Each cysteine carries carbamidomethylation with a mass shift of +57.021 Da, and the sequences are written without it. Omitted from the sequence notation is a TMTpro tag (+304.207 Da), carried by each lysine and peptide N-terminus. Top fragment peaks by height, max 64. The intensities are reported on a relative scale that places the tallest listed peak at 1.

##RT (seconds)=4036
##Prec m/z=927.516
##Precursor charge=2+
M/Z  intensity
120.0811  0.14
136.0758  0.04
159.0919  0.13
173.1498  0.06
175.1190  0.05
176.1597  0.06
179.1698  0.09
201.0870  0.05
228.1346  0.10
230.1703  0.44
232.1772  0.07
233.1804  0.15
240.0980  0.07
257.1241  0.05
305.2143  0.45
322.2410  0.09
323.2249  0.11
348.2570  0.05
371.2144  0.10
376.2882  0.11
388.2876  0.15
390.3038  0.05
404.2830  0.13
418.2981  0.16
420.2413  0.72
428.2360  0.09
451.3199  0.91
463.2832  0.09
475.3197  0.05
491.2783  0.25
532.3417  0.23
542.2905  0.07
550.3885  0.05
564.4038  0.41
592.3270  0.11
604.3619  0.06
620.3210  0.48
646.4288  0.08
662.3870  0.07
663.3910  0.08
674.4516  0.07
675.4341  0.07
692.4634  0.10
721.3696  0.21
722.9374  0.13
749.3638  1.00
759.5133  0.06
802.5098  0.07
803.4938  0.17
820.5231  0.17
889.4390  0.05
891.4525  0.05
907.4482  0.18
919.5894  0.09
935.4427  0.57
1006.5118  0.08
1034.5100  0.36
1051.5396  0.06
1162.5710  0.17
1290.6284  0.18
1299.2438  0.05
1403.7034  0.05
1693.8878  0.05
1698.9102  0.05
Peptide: DAEEWVQQLK, 99%
Calculated mass: 1853.0180 Da | Cleavages seen: 9 of 9 | Protein match: Src kinase-associated phosphoprotein 2 (Skap2, Q920G0) | Position in protein: 206-215 | Precursor neutral mass: 1853.017 Da
Labelled peaks: y1 at 451.3199, y2 at 564.4038, y3 at 692.4634, y4 at 820.5231, y5 at 919.5894, b1 at 420.2413, b2 at 491.2783, b3 at 620.3210, b4 at 749.3638, b5 at 935.4427, b6 at 1034.5100, b7 at 1162.5710, b8 at 1290.6284, b9 at 1403.7034, y3-H2O at 674.4516, y3-NH3 at 675.4341, y4-H2O at 802.5098, y4-NH3 at 803.4938, a2 at 463.2832, a3 at 592.3270, a4 at 721.3696, a5 at 907.4482, a6 at 1006.5118, internal-AE at 201.0870, internal-VQ at 228.1346, internal-QQ at 257.1241, immonium W at 159.0919, cleaved tag at 305.2143

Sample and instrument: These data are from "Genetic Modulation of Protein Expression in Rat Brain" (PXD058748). Taxon: Rattus norvegicus. Sample conditions: material: whole brain. The enzyme used for digestion was trypsin. Peptides were fragmented with HCD and the spectra were recorded on Orbitrap Fusion.